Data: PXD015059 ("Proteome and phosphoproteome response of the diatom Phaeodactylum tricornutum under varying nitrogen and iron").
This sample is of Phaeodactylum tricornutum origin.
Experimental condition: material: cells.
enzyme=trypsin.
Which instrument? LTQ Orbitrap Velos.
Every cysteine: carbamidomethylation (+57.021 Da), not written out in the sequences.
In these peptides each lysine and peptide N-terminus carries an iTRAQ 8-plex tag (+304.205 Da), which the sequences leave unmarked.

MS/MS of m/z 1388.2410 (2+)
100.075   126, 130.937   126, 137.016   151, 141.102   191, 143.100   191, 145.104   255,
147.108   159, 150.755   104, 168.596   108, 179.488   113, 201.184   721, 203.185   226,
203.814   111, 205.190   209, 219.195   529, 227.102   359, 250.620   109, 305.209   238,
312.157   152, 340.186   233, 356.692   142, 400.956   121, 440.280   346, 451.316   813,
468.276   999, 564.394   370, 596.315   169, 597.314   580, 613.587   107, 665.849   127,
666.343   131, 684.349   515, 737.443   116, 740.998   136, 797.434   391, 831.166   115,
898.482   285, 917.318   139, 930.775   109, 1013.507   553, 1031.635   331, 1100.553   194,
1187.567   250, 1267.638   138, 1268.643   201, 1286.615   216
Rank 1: YQ[Deamidated]SLTDSSVLDTEPELQIK
Estimated confidence: 0.99
Other candidates: none close
Molecular formula: C108[13C]14H199N27[15N]2O43; Mass error: -0.4 ppm; Explained intensity: 55%; Bonds covered: 11 of 18; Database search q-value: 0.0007; Protein match: Heat shock protein 90 (Q5DK78); Protein's organism: Phaeodactylum tricornutum; Observed mass: 2774.467 Da; Order taken from the database: V9-E13, P14-Q17
Marked peaks: y1+ at 451.316 | y2+ at 564.394 | y6+ at 1031.635 | b1+ at 468.276 | b2+ at 597.314 | b3+ at 684.349 | b4+ at 797.434 | b5+ at 898.482 | b6+ at 1013.507 | b7+ at 1100.553 | b8+ at 1187.567 | b3-H2O+ at 666.343 | b9-H2O+ at 1268.643 | a1+ at 440.280 | internal EP at 227.102 | internal PEL at 340.186